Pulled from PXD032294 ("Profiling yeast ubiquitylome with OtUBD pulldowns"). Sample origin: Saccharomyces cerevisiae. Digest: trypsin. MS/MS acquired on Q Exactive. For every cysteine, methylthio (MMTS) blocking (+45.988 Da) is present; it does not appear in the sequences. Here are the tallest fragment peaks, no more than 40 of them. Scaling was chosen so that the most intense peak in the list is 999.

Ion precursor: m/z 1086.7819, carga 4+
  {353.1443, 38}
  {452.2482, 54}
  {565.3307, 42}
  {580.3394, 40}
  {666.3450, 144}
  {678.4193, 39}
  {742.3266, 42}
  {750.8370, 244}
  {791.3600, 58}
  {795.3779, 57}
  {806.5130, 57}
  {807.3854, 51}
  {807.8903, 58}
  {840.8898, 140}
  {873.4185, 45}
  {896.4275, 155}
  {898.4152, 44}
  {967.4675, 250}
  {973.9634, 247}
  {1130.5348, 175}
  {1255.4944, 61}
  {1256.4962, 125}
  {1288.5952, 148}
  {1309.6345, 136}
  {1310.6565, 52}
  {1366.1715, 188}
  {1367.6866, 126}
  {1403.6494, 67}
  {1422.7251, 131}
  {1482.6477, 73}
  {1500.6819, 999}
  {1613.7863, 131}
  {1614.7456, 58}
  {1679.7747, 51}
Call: KLTQNQEHTEENEVDATAKPTGPVILPDGTYATESAFDVK 90%
Elemental formula: C188H295N49O69
Calculated monoisotopic mass: 4343.1081 Da
Error: -2.2 ppm
Explained intensity: 79%
Cleavages seen: 13 of 39
Taxon: Saccharomyces cerevisiae
Observed mass: 4343.098 Da
Annotation:
  {353.1443, 38} [?]
  {452.2482, 54} [int PTGPV]
  {565.3307, 42} [int PTGPVI]
  {580.3394, 40} [?]
  {666.3450, 144} [y6]
  {678.4193, 39} [?]
  {742.3266, 42} [y14-NH3²⁺]
  {750.8370, 244} [y14²⁺]
  {791.3600, 58} [b13²⁺]
  {795.3779, 57} [y7]
  {806.5130, 57} [?]
  {807.3854, 51} [y15²⁺]
  {807.8903, 58} [y15²⁺+i]
  {840.8898, 140} [b14²⁺]
  {873.4185, 45} [b24³⁺]
  {896.4275, 155} [y8]
  {898.4152, 44} [b15²⁺]
  {967.4675, 250} [y9]
  {973.9634, 247} [?]
  {1130.5348, 175} [y10]
  {1255.4944, 61} [?]
  {1256.4962, 125} [?]
  {1288.5952, 148} [y12]
  {1309.6345, 136} [b24²⁺]
  {1310.6565, 52} [?]
  {1366.1715, 188} [b25²⁺]
  {1367.6866, 126} [?]
  {1403.6494, 67} [y13]
  {1422.7251, 131} [b26²⁺]
  {1482.6477, 73} [y14-H2O]
  {1500.6819, 999} [y14]
  {1613.7863, 131} [y15]
  {1614.7456, 58} [?]
  {1679.7747, 51} [?]